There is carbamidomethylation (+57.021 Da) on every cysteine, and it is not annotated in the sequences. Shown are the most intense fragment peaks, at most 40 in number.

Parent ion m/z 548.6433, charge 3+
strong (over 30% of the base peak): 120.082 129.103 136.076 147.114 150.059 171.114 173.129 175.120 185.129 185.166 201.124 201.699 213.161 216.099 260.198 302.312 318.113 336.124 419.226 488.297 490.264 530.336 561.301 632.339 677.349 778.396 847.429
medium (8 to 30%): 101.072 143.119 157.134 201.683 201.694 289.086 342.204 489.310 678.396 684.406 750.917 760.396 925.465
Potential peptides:
- VKQLQSISQAAASGGAK (0.99)
Modifications: none; Molecular formula: C69H122N22O24; Theoretical neutral mass: 1642.9002 Da; Explained intensity: 35%; Backbone bonds with an ion: 8 of 16; Organism: Bos taurus; Precursor neutral mass: 1642.908 Da
Annotated peaks: {"129.103": "y1-18", "632.339": "y8", "561.301": "y7", "847.429": "y10", "147.114": "y1", "490.264": "y6", "419.226": "y5", "201.124": "y2-17", "216.099": "internal ASG", "101.072": "Q immonium", "684.406": "b6", "760.396": "y9"}

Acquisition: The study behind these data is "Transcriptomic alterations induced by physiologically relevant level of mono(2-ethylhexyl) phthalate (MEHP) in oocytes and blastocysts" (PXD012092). Organism of origin: Bos taurus. Sample conditions: material: in vitro matured oocytes (pool of 200). The proteins had been digested by trypsin. Spectra were acquired on Q Exactive.